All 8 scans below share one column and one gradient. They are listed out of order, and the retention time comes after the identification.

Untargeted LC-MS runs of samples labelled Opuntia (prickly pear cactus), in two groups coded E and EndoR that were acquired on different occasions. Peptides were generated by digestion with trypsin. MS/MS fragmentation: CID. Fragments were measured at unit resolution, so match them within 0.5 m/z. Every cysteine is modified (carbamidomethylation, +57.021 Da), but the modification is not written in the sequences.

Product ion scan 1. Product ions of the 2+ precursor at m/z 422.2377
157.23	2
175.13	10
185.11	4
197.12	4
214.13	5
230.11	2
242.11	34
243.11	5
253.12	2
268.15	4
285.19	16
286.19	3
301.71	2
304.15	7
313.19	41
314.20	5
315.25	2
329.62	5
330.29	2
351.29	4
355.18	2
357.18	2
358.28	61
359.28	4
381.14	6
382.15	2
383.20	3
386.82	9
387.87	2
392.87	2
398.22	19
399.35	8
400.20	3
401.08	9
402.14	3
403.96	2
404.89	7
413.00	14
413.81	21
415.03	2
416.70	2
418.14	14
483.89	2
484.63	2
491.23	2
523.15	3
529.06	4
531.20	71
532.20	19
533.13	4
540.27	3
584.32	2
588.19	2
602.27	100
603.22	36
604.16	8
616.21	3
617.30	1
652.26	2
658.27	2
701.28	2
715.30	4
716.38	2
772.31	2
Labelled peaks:
- y5, 602.27
- y4, 531.20
- y6^2, 358.28
- b4, 313.19
- y5+i, 603.22
- b3, 242.11
- y4+i, 532.20
- a5, 398.22
- a4, 285.19
- p-H2O^2, 413.00
- y3, 418.14
- y1, 175.13
- y3-NH3, 401.08
- y7^2, 386.82
- y2, 304.15
- a3, 214.13
- y6, 715.30
- y3-NH3+i, 402.14
- b6, 540.27
- y7, 772.31
- y5-H2O, 584.32
- y6+i, 716.38
Matches: {"AGIALNER": 0.99}
RT: 25.3 min

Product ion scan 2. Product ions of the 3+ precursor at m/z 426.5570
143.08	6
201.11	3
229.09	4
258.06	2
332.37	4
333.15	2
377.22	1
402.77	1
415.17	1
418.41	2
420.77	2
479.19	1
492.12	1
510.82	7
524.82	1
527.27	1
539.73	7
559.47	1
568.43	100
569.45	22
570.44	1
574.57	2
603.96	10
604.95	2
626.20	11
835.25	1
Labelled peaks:
- y10^2, 568.43
- y11^2, 603.96
- y9^2, 510.82
- b2, 143.08
- p-H2O^3, 420.77
- b3, 258.06
- y3, 377.22
Matches: {"AADGKPFVDVMK": 0.99}
RT: 36.1 min

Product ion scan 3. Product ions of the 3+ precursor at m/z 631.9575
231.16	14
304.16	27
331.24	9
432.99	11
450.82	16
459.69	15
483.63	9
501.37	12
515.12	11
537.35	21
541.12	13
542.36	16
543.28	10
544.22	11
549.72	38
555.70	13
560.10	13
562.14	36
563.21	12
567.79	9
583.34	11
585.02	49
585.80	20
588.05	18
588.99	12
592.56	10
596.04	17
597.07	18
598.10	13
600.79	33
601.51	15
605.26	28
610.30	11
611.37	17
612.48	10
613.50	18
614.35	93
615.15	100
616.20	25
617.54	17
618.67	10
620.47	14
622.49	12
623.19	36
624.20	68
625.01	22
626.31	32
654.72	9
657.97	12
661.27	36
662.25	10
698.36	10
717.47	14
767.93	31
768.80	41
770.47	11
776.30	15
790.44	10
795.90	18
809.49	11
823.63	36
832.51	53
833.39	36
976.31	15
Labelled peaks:
- y13^2, 832.51
- y4, 562.14
- y5, 661.27
- p-H2O^3, 626.31
- y12^2, 767.93
- y2, 304.16
- b13^2, 795.90
- b10^2, 617.54
- b8, 976.31
- y7^2, 459.69
- y11^2, 717.47
- b2 or b4^2, 231.16
- y4+i, 563.21
- y3, 432.99
- y4-H2O or b9-H2O^2, 544.22
- y5+i, 662.25
- y5^2, 331.24
Matches: {"TEETKEEEEKVEEER": 0.99}
RT: 22.3 min

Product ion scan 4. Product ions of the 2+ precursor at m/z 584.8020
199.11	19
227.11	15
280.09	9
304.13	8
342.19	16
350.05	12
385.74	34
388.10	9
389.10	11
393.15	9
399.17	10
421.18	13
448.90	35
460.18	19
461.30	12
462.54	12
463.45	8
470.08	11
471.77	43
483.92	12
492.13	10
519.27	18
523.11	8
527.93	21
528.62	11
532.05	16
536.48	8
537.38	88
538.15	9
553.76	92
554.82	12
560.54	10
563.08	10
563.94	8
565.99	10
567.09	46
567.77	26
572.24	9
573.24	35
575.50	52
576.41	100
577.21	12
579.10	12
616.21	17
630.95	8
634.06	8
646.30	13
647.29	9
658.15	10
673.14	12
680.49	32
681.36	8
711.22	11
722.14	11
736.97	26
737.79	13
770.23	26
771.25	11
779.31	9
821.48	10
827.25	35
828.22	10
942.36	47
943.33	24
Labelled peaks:
- p-H2O^2, 575.50
- y9, 942.36
- y9^2, 471.77
- y8, 827.25
- y7^2, 385.74
- y7, 770.23
- y9+i, 943.33
- a2, 199.11
- y4, 519.27
- b3, 342.19
- b2, 227.11
- y6, 673.14
- y7+i, 771.25
- y8+i, 828.22
- b4, 399.17
- y2, 304.13
Matches: {"ILDGPPGSQER": 0.99}
RT: 27.0 min

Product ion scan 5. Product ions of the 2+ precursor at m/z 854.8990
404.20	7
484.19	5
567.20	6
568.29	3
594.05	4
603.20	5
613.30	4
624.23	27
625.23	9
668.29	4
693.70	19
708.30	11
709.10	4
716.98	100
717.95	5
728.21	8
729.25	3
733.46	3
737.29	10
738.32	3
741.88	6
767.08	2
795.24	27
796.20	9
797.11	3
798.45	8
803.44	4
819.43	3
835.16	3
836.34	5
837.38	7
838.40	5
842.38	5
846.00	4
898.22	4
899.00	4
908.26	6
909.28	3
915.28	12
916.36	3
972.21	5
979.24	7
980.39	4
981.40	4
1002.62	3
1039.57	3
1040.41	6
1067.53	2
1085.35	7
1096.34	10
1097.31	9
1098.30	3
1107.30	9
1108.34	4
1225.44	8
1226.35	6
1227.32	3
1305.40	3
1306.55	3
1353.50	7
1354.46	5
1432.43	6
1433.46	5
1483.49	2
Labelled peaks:
- y6, 624.23
- y10, 1096.34
- y7, 737.29
- y10+i, 1097.31
- y6+i, 625.23
- y11, 1225.44
- b6, 728.21
- y4, 404.20
- b9, 1085.35
- y12, 1353.50
- y13^2, 741.88
- y5, 567.20
- y11+i, 1226.35
- y12+i, 1354.46
- b8, 972.21
- b4, 484.19
- y9, 981.40
- b11, 1305.40
- b6+i, 729.25
- y7+i, 738.32
- b11+i, 1306.55
Matches: {"LLEQEDEDLGYDAAK": 0.99}
RT: 44.4 min

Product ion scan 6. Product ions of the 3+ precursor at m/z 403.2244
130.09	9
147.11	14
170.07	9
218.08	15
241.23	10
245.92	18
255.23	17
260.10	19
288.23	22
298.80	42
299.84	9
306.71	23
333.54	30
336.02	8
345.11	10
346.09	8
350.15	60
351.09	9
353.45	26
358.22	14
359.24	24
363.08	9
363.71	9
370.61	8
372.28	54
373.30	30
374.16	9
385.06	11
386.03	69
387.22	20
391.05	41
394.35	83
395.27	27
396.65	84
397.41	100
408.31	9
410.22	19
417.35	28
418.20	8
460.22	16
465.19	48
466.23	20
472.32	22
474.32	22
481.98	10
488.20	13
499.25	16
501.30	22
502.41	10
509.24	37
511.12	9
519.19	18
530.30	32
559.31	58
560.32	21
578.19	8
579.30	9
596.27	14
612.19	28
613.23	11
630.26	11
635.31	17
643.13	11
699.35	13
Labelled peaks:
- p-H2O^3, 397.41
- y7^2, 350.15
- b7^2, 372.28
- y5, 465.19
- b6^2, 298.80
- b5, 509.24
- y6, 612.19
- y6^2, 306.71
- b9^2, 474.32
- y5+i, 466.23
- b4, 410.22
- b5^2, 255.23
- b6, 596.27
- y1, 147.11
- y7, 699.35
- y6+i, 613.23
- y4, 408.31
Matches: {"RPVGVSFGFGGK": 0.99}
RT: 38.2 min

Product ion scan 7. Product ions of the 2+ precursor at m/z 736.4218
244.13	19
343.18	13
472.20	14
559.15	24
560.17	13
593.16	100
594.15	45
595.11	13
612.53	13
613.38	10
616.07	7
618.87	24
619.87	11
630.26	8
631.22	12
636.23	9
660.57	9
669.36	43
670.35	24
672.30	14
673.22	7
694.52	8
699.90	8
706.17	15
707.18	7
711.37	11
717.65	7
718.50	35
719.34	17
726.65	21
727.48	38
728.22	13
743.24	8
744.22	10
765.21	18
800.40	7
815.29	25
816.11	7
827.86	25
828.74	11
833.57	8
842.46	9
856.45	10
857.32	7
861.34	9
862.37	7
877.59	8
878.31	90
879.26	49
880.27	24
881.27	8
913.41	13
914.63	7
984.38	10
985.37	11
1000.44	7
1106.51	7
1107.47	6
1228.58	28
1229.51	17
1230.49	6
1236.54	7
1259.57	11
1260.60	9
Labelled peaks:
- p-H2O^2, 727.48
- b13, 1228.58
- y5, 559.15
- y2, 244.13
- b13+i, 1229.51
- y4, 472.20
- y6, 672.30
- b10, 913.41
- y3, 343.18
- y13, 1259.57
- b8-H2O, 711.37
- y8, 856.45
- y10, 984.38
- y13+i, 1260.60
- y13^2, 630.26
- y7, 743.24
- b9, 800.40
- b11, 1000.44
- y6+i, 673.22
- y8+i, 857.32
Matches: {"IVSSTGALALSEVPK": 0.99}
RT: 50.0 min

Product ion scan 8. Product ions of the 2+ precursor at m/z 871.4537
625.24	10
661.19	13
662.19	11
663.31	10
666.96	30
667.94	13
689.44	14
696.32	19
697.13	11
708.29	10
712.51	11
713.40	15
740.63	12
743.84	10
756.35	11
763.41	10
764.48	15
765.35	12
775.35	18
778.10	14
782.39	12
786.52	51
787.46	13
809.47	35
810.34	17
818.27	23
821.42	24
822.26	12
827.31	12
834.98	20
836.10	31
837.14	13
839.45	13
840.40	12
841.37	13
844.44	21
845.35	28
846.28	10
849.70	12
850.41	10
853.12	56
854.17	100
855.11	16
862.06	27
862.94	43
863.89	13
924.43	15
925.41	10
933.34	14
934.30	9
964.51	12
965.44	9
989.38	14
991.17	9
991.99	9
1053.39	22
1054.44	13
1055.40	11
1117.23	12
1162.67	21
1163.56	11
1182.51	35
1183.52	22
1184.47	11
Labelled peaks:
- y13^2, 786.52
- y7, 809.47
- y10, 1182.51
- y14^2, 836.10
- b7, 818.27
- y9, 1053.39
- y10+i, 1183.52
- y6, 696.32
- y7+i, 810.34
- y8, 924.43
- b6, 689.44
- b8, 933.34
- y9+i, 1054.44
- y6+i, 697.13
- y5, 625.24
- y8+i, 925.41
- b8+i, 934.30
Matches: {"AVFNKEEDIATYTIK": 0.99}
RT: 45.7 min